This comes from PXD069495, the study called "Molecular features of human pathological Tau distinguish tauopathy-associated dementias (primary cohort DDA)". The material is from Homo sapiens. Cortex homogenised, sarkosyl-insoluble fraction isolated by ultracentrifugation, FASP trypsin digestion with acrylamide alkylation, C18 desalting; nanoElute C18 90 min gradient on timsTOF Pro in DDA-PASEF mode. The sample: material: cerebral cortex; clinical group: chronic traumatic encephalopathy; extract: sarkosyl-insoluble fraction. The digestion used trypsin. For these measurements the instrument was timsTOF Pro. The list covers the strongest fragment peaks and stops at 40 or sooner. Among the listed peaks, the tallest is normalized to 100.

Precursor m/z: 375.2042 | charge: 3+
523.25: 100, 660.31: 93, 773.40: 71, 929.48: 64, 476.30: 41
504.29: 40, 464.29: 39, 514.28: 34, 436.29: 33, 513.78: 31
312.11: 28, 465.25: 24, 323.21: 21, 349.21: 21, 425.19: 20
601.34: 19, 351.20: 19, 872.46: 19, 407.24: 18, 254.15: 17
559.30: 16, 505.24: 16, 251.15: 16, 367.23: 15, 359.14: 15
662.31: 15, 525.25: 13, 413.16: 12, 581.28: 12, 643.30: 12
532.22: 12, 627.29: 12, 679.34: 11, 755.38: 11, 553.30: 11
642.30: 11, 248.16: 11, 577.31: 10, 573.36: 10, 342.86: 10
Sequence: PPGVLHC[Propionamide]TTK
Chance of being right: 0.99
Calculated mass: 1122.5856 Da
Intensity explained: 80%
Backbone bonds with an ion: 8 of 9
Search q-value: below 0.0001
Protein: 2',3'-cyclic-nucleotide 3'-phosphodiesterase (CNP, P09543)
Position in protein: 246-255
Taxon: Homo sapiens
Order not shown by the fragments: T9-K10
Annotation: 248.16 y2 | 251.15 LH internal | 254.15 PGV internal | 312.11 HC[Propionamide] internal | 323.21 a4 | 349.21 y3 | 351.20 b4 | 367.23 PGVL internal | 407.24 GVLH internal | 413.16 HC[Propionamide]T internal | 425.19 LHC[Propionamide] internal | 436.29 a5 | 464.29 b5 | 465.25 y8(2+) | 504.29 PGVLH internal | 505.24 y4-H2O | 513.78 y9(2+) | 514.28 y9(2+) M+1 | 523.25 y4 | 601.34 b6 | 642.30 y5-H2O | 660.31 y5 | 755.38 y6-H2O | 773.40 y6 | 872.46 y7 | 929.48 y8